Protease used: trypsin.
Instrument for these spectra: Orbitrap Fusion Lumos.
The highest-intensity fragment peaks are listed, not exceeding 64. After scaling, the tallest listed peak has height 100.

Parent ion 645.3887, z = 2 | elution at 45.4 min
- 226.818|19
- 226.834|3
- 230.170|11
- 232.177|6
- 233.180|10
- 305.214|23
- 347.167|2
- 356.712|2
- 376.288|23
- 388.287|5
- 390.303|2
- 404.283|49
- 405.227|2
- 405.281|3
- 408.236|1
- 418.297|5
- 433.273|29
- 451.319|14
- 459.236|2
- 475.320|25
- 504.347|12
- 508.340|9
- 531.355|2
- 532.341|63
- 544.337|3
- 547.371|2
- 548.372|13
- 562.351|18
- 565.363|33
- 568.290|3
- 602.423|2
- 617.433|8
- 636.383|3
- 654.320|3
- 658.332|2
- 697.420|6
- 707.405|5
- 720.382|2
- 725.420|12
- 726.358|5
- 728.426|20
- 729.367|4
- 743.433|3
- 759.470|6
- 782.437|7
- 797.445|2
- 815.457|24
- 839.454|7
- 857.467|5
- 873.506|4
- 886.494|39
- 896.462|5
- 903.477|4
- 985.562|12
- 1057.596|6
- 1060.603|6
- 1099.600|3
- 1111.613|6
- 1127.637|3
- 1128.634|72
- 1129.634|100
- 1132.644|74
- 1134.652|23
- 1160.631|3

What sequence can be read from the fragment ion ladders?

The precursor's neutral mass is 1288.763 Da, given m/z 645.3887 and charge 2+.

The y series goes from the C-terminus, and its starting value is water plus a proton (19.018):
y1 451.319: +432.301 = K(+304.21)
y2 508.340: +57.021 = G
y3 565.363: +57.023 = G
y4 728.426: +163.063 = Y
y5 815.457: +87.031 = S
y6 886.494: +71.037 = A
Last y ion to MH+: 403.28 = V with the terminal +304.21

Stepping through the b ions from the N-terminus, beginning from a proton (1.007):
b1 404.283: +403.276 = V with the terminal +304.21
b2 475.320: +71.037 = A
b3 562.351: +87.031 = S
b4 725.420: +163.069 = Y
b5 782.437: +57.017 = G
b6 839.454: +57.017 = G
Last b ion to MH+ minus water: 432.31 = K(+304.21)

Spectrum assigned to [TMTpro]-VASYGGK[TMTpro] (calc. 1288.764 Da).

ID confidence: high
Matched peaks:
ion	m/z
whole tag	305.21
a1	376.29
b1	404.28
y5^2	408.24
y1	451.32
b2	475.32
y2	508.34
b3-H2O	544.34
b3	562.35
y3	565.36
p-H2O^2	636.38
a4	697.42
b4-H2O	707.41
b4	725.42
y4	728.43
b5	782.44
y5-H2O	797.45
y5	815.46
b6	839.45
y6	886.49